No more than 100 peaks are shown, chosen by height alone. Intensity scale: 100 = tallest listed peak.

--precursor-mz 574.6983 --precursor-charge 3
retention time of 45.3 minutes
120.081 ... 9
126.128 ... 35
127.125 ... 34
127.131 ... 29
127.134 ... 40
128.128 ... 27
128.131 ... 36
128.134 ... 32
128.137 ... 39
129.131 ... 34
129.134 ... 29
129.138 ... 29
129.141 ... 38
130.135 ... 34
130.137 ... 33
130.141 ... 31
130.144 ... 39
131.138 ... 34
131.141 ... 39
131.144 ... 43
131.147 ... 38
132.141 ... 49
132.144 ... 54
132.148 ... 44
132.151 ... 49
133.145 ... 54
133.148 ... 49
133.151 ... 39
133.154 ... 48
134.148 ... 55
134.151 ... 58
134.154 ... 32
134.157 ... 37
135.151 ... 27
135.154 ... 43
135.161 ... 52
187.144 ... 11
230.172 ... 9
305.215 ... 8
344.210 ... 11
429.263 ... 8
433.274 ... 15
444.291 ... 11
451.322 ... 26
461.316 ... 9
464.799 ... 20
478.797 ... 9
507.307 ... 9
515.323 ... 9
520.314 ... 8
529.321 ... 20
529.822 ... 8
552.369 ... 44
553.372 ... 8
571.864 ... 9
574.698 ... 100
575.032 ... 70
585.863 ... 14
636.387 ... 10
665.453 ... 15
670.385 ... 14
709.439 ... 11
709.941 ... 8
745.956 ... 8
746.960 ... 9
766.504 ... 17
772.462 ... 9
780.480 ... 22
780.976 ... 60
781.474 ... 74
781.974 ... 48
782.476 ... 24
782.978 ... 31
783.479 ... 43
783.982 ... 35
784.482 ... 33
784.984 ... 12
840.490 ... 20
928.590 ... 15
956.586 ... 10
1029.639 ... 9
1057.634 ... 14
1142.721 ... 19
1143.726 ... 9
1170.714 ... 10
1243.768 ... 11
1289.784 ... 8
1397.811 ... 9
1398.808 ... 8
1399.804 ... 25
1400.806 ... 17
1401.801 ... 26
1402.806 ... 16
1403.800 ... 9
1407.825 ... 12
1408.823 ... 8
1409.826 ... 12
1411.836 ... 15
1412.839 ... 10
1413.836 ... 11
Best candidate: [TMTpro]-RPELGVTLTK[TMTpro] (99%)
Precursor error: +2.0 ppm
Matched intensity: 73%
Bond coverage: 7 of 9
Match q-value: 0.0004
Species: Homo sapiens
Peak annotations: 126.13 (reporter); 127.13 (reporter); 127.13 (reporter); 127.13 (reporter); 128.13 (reporter); 128.13 (reporter); 128.13 (reporter); 128.14 (reporter); 129.13 (reporter); 129.13 (reporter); 129.14 (reporter); 129.14 (reporter); 130.14 (reporter); 130.14 (reporter); 130.14 (reporter); 130.14 (reporter); 131.14 (reporter); 131.14 (reporter); 131.14 (reporter); 131.15 (reporter); 132.14 (reporter); 132.14 (reporter); 132.15 (reporter); 132.15 (reporter); 133.15 (reporter); 133.15 (reporter); 133.15 (reporter); 133.15 (reporter); 134.15 (reporter); 134.15 (reporter); 134.15 (reporter); 134.16 (reporter); 135.15 (reporter); 135.15 (reporter); 135.16 (reporter); 305.22 (whole tag); 344.21 (b3^2); 429.26 (b5^2); 451.32 (y1); 461.32 (b1); 478.80 (b6^2); 520.31 (b7-H2O^2); 529.32 (b7^2); 529.82 (b7^2 iso1); 552.37 (y2); 553.37 (y2 iso1); 574.70 (parent^3); 575.03 (parent^3 iso1); 585.86 (b8^2); 636.39 (b9^2); 665.45 (y3); 670.39 (b3-NH3); 766.50 (y4); 840.49 (b5-NH3); 928.59 (a6); 956.59 (b6); 1029.64 (a7); 1057.63 (b7); 1142.72 (a8); 1143.73 (a8 iso1); 1170.71 (b8); 1243.77 (y9-H2O)

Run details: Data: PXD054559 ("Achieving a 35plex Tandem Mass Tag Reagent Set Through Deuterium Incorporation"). The biological material was derived from Homo sapiens. Proteins were digested with trypsin. Spectra were acquired by HCD fragmentation.